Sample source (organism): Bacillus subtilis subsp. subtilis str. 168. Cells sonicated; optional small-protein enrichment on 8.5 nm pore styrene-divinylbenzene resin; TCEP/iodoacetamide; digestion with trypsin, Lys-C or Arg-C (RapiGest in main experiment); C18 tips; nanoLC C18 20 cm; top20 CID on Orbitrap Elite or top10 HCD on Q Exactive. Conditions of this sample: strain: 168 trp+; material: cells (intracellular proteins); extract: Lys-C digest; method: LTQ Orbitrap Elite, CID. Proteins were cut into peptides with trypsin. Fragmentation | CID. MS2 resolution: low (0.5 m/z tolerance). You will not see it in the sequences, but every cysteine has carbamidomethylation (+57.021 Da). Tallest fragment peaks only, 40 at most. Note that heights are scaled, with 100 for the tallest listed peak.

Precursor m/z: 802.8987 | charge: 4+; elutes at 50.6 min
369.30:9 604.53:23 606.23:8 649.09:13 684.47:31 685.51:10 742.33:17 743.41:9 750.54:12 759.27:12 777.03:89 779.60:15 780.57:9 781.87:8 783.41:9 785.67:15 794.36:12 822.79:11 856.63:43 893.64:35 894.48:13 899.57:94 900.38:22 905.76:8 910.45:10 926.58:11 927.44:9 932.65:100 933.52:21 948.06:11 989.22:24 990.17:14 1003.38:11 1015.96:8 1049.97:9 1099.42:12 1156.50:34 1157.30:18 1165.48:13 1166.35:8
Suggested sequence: no peptide assigned
Observed mass: 3207.566 Da